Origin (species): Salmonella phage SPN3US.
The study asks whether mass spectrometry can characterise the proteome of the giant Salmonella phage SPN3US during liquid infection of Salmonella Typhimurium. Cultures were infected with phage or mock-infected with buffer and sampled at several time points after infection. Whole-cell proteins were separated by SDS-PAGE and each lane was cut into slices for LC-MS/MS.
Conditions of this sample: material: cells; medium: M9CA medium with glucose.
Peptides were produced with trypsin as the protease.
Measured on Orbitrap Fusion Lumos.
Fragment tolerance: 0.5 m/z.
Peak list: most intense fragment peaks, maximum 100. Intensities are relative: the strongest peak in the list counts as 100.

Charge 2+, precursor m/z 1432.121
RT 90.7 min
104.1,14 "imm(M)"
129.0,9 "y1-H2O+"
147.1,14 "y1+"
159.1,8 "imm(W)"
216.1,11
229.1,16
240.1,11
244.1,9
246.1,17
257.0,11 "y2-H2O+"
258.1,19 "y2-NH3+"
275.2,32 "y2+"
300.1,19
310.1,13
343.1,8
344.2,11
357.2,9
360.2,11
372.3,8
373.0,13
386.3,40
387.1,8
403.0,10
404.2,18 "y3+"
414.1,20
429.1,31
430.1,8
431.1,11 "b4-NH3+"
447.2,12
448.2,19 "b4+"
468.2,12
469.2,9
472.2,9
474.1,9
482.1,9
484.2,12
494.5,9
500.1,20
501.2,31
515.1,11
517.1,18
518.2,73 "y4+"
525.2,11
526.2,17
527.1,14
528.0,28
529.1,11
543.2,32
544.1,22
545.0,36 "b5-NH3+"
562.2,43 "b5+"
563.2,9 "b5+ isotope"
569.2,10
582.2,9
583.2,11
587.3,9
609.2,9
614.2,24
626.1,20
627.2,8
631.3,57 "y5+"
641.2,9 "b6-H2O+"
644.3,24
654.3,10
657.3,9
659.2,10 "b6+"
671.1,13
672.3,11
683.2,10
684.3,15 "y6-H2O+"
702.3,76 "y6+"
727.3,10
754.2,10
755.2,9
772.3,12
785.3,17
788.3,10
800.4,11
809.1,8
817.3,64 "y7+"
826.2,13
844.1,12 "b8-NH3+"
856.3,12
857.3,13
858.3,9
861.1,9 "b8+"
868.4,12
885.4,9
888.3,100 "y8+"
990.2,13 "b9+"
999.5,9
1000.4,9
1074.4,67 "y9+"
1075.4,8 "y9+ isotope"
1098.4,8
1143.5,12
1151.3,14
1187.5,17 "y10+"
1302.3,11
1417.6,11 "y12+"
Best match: SDMNNPSDENTGALDDLWADALNEQK (high)
PTMs: none
Monoisotopic mass: 2862.2250 Da
Share of listed intensity explained: 45%
Bond coverage: 16 of 25
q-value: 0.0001
Measured neutral mass: 2862.227 Da